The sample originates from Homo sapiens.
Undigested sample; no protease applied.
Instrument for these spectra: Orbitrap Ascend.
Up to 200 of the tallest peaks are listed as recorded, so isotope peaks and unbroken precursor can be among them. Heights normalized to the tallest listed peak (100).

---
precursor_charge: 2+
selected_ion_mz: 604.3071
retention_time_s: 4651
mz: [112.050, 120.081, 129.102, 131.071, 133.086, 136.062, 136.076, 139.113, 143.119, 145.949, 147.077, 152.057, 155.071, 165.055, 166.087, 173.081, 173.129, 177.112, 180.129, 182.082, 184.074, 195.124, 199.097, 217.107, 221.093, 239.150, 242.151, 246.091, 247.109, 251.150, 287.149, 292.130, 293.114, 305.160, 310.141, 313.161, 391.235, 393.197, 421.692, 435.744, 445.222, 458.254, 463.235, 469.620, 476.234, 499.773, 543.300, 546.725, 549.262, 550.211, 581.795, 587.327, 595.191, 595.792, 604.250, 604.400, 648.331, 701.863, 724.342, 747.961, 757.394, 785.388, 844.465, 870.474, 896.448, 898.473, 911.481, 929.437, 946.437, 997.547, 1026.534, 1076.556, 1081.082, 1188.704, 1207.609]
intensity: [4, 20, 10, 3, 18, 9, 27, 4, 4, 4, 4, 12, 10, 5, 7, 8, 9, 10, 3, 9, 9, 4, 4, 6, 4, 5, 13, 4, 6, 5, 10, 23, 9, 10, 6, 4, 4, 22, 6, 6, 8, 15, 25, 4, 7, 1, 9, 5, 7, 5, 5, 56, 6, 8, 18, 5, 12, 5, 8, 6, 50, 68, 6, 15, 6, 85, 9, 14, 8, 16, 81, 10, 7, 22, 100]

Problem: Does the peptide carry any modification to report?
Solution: No modifications to list.

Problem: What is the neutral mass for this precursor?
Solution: The value is 1206.600 Da, the product of (m/z − 1.00728) and 2.

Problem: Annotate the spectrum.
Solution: 182.082 -> y(1), 310.141 -> y(2), 1076.556 -> y(8), 246.091 -> b(2), 549.262 -> b(4), 648.331 -> b(5), 785.388 -> b(6), 393.197 -> b(6)(2+), 898.473 -> b(7), 1026.534 -> b(8), 292.130 -> y(2)-H2O, 293.114 -> y(2)-NH3, 757.394 -> a(6), 870.474 -> a(7), 595.792 -> prec-NH3(2+), 1207.609 -> prec, 120.081 -> imm. F, 136.076 -> imm. Y

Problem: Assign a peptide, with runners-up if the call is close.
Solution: MNFRVHLQY
Match confidence: 0.99

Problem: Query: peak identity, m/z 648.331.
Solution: The peak at m/z 648.331 is assigned to b(5), which represents the first 5 residues (MNFRV), charge 1+.

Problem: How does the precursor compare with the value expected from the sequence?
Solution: Calculated m/z 604.3057 implies an error of +2.4 ppm.